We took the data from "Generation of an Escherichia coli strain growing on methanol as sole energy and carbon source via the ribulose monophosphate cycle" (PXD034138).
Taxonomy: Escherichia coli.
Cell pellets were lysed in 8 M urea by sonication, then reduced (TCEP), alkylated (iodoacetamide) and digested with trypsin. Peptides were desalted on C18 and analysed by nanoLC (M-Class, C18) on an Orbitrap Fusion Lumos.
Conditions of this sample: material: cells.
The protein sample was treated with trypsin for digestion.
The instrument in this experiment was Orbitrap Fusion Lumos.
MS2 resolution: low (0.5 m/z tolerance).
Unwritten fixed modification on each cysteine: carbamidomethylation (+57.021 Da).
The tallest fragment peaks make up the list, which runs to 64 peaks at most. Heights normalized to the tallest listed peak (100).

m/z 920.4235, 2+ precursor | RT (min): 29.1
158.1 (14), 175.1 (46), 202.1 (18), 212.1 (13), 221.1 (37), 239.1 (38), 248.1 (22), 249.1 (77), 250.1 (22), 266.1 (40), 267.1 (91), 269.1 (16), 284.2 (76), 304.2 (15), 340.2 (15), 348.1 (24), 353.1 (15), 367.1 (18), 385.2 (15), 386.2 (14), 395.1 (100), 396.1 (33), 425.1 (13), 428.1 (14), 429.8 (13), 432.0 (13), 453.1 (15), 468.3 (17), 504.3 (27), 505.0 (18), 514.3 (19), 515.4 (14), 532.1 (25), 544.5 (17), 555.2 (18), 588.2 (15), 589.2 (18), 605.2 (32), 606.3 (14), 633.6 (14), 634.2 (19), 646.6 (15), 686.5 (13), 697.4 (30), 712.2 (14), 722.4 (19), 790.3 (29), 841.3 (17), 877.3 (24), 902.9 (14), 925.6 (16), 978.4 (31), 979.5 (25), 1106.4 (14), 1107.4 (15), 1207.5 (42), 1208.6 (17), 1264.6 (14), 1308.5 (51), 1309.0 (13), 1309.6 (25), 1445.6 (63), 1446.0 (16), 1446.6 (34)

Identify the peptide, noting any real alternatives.
* (ac)-SHQHTTQTSGQGMLER (prob. 0.99)

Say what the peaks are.
395.1 b3 | 267.1 b2 | 1445.6 y13 | 1308.5 y12 | 175.1 y1 | 1207.5 y11 | 239.1 a2 | 396.1 b3 isotope | 605.2 y5 | 978.4 y9 | 790.3 y7 | 532.1 b4 | 877.3 y8 | 514.3 b4-H2O | 367.1 a3 | 1208.6 y11 isotope | 304.2 y2 | 1107.4 b10 | 588.2 y5-NH3 | 712.2 b13++ | 1106.4 y10 | 606.3 y5 isotope